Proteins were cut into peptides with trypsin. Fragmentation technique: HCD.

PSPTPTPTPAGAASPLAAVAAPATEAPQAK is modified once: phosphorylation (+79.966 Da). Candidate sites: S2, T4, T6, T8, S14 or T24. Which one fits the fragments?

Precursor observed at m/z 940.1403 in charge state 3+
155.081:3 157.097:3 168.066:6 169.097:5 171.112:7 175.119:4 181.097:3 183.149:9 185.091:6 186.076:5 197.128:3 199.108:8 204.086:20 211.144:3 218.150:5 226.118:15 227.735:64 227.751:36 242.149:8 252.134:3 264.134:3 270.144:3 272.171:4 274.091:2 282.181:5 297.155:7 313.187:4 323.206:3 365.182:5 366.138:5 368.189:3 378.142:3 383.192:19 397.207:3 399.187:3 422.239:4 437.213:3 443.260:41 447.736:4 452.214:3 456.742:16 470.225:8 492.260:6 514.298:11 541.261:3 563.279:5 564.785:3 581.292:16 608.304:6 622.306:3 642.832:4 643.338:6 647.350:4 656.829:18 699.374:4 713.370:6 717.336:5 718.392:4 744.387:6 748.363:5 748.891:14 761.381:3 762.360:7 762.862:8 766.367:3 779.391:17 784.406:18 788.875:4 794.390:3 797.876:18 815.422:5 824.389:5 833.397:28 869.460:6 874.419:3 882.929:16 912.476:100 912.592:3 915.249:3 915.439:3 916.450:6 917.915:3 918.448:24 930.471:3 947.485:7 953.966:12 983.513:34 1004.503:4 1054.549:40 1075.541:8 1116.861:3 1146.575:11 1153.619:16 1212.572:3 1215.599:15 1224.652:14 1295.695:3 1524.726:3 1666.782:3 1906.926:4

So it is S14: PSPTPTPTPAGAAS[+79.9663]PLAAVAAPATEAPQAK. S14 fits b8 at 779.391, b12 at 1075.541 and b13 at 1146.575; the alternative, T8, fails to. What is seen for b6 at 581.292, b8 at 779.391 and b13 at 1146.575 fits S14 and does not fit T6. Compatible with b4 at 383.192, b6 at 581.292 and b8 at 779.391: S14. Not compatible: T4.

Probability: 99%
Ions assigned:
218.15: y2
443.26: y4
514.30: y5
643.34: y6
744.39: y7
815.42: y8
912.48: y9
456.74: y9 2+
983.51: y10
492.26: y10 2+
1054.55: y11
1153.62: y12
1224.65: y13
1295.70: y14
185.09: b2
383.19: b4
581.29: b6
779.39: b8
947.49: b10
1004.50: b11
1075.54: b12
1146.58: b13
1906.93: b21
447.74: y9-H2O 2+
264.13: b3-H2O
365.18: b4-H2O
563.28: b6-H2O
761.38: b8-H2O
1215.60: b14-H3PO4
157.10: a2
169.10: int. PA
171.11: int. AV
181.10: int. PT-H2O
183.15: int. PL-CO
199.11: int. PT
211.14: int. PL
226.12: int. PQ
242.15: int. AAV
252.13: int. TPA-H2O
270.14: int. TPA
282.18: int. PLA
297.16: int. APQ
313.19: int. AAVA
368.19: int. APQA
378.14: int. S[+79.9663]PL
397.21: int. PTPT
399.19: int. PATE
470.23: int. PATEA